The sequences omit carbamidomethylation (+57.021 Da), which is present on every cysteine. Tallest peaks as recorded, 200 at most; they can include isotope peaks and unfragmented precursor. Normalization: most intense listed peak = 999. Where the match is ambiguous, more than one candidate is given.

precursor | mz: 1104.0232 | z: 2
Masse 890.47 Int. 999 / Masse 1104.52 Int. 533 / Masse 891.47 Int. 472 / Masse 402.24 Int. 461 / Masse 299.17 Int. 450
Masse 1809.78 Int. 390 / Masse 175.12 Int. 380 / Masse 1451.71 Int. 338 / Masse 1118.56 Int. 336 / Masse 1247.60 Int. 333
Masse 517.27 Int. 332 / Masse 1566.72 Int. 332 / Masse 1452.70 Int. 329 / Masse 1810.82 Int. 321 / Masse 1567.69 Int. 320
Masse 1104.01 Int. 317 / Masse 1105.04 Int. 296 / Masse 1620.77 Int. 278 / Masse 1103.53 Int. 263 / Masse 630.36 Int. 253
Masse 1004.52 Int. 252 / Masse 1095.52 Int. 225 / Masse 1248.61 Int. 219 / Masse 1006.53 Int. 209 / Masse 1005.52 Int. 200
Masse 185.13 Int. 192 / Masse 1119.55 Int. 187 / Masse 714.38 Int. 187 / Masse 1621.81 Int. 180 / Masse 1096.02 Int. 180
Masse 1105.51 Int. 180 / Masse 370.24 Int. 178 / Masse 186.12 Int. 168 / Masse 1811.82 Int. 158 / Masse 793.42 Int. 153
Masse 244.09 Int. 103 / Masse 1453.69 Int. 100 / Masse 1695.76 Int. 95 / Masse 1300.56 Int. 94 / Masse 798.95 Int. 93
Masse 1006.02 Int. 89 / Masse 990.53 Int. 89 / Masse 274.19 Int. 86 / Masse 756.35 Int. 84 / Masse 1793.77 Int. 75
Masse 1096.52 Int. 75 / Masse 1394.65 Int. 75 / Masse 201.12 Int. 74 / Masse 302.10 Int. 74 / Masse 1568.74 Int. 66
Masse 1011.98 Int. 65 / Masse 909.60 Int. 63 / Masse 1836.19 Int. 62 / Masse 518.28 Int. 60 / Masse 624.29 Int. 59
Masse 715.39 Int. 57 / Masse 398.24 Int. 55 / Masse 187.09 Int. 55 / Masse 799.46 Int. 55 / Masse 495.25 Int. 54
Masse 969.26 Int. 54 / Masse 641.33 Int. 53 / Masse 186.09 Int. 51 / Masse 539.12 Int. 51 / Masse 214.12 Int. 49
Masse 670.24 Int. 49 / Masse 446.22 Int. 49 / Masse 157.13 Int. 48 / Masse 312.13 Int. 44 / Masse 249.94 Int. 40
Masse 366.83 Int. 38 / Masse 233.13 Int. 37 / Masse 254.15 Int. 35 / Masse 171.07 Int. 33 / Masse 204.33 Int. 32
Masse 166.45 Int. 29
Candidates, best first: {"IANVNEDGFENNPYLDQVR": "very strong, 99%"}
Modifications: none; Chemical formula: C95H143N27O34; Explained intensity: 62%; Residues whose order the peaks leave open: I1-A2
Peak assignments: 175.12 = y1 +R | 274.19 = y2 +V | 402.24 = y3 +Q | 517.27 = y4 +D | 630.36 = y5 +L | 793.42 = y6 +Y | 890.47 = y7 +P | 1004.52 = y8 +N | 1118.56 = y9 +N | 1247.60 = y10 +E | 1394.65 = y11 +F | 1451.71 = y12 +G | 1566.72 = y13 +D | 1695.76 = y14 +E | 1011.98 = y17 2+ +NVN | 185.13 = b2 +IA | 299.17 = b3 +N | 398.24 = b4 +V | 641.33 = b6 +NE | 756.35 = b7 +D | 495.25 = b5-NH3 | 157.13 = a2 | 370.24 = a4 | 1095.52 = p-NH3 2+ | 186.09 = internal AN | 186.12 = internal NV-CO | 214.12 = internal NV | 244.09 = internal NE | 302.10 = internal EDG | 891.47 = y7 isotope | 1005.52 = y8 isotope | 1006.53 = y8 2nd isotope | 1096.02 = p-NH3 2+ isotope | 1096.52 = p-NH3 2+ 2nd isotope | 1119.55 = y9 isotope | 1248.61 = y10 isotope | 1452.70 = y12 isotope

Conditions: The sample: method: data-dependent acquisition. The sample was digested using trypsin. Fragmentation type: HCD.